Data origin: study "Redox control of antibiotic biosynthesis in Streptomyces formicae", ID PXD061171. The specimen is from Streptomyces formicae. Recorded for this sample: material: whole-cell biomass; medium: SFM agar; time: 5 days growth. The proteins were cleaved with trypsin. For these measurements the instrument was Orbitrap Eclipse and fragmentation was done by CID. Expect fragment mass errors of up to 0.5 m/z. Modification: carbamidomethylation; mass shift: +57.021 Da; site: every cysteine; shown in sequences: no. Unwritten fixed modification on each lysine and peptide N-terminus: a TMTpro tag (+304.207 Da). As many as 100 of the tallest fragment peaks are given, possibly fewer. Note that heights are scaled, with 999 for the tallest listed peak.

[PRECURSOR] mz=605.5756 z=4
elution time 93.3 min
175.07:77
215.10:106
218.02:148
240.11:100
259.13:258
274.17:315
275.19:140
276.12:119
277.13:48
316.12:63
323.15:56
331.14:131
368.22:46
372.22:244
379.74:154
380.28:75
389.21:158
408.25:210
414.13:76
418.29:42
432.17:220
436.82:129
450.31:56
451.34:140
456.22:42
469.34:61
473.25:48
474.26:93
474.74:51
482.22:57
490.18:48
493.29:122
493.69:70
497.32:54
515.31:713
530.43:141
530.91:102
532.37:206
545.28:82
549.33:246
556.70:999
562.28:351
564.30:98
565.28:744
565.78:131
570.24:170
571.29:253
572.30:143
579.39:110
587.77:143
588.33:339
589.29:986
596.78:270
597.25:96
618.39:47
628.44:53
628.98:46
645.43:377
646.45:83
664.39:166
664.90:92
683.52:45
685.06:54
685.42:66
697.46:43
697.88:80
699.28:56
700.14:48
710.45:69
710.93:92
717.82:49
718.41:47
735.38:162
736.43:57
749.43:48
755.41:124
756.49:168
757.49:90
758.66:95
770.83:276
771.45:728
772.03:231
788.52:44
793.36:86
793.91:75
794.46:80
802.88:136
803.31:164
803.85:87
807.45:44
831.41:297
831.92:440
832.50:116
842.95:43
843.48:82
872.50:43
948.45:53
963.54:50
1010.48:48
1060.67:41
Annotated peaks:
| m/z | ion |
|---|---|
| 175.07 | y1 +R |
| 389.21 | y3 +IT |
| 549.33 | y4 +C |
| 735.38 | y6 +EG |
| 963.54 | y8 +EV |
| 717.82 | y12 2+ |
| 803.31 | y14 2+ +GI |
| 831.41 | y15 2+ +G |
| 418.29 | b1 +I |
| 588.33 | b3 +VA |
| 645.43 | b4 +G |
| 758.66 | b5 +L |
| 872.50 | b7 +GG |
| 664.39 | b11 2+ |
| 793.36 | b13 2+ +EE |
| 842.95 | b14 2+ +V |
| 372.22 | y3-NH3 |
| 589.29 | y5-NH3 |
| 259.13 | y2-NH3 or b2 2+ |
| 646.45 | b4 iso1 |
| 736.43 | y6 iso1 |
Peptide candidates:
- IVAGLGGIDNIEEVEGCITR, probability 75%
- IVAGLGGLDNIEEVEGCITR, probability 25%
The sequence fits with Ile and with Leu.